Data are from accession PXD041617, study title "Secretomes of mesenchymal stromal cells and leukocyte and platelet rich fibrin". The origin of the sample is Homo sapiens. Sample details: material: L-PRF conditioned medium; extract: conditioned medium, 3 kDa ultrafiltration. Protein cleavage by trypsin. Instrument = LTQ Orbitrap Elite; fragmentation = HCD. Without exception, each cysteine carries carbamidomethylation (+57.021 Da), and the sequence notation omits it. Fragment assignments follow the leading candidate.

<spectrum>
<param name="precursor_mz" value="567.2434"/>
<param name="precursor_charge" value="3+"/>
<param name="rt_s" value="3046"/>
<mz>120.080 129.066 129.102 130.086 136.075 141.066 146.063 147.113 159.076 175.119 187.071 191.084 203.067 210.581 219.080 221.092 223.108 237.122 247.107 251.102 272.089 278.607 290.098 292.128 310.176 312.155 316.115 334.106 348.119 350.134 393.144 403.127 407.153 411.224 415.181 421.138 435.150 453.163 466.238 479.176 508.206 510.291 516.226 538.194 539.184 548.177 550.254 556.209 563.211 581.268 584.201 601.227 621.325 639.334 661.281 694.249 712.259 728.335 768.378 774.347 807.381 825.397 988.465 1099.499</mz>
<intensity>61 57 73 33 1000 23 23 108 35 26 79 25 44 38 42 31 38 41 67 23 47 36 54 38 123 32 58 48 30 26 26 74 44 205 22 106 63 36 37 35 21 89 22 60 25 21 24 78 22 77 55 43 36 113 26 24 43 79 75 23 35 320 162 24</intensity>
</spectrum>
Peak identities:
* 129.10 = y(1)-H2O
* 130.09 = y(1)-NH3
* 136.08 = Imm-Y
* 147.11 = y(1)
* 159.08 = internal-GE-CO
* 187.07 = internal-GE
* 191.08 = a(2)
* 203.07 = internal-SD
* 219.08 = b(2)
* 221.09 = internal-YG
* 223.11 = internal-SY-CO
* 251.10 = internal-SY
* 272.09 = internal-SDS-H2O
* 290.10 = internal-SDS
* 292.13 = internal-YQ
* 310.18 = y(2)
* 316.12 = internal-GEE
* 334.11 = b(3)
* 350.13 = internal-YGE
* 393.14 = a(4)
* 403.13 = b(4)-H2O
* 411.22 = y(3)
* 415.18 = internal-GEEV
* 421.14 = b(4)
* 453.16 = internal-SDSY
* 479.18 = internal-YGEE
* 510.29 = y(4)
* 550.25 = y(9)-NH3^2
* 556.21 = a(5)
* 584.20 = b(5)
* 621.33 = y(5)-H2O
* 639.33 = y(5)
* 694.25 = b(6)-H2O
* 712.26 = b(6)
* 768.38 = y(6)
* 807.38 = y(7)-H2O
* 825.40 = y(7)
* 988.47 = y(8)
* 1099.50 = y(9)-NH3
Potential peptides:
- MSDSYQYGEEVTYK - 99%
Chemical formula: C74H106N16O28S; Mass error: +0.0 ppm; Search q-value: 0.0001; Protein: Complement factor H (CFH, P08603); Protein positions: 945-958; Species: Homo sapiens; Observed mass: 1698.708 Da; Order taken from the database: M1-S2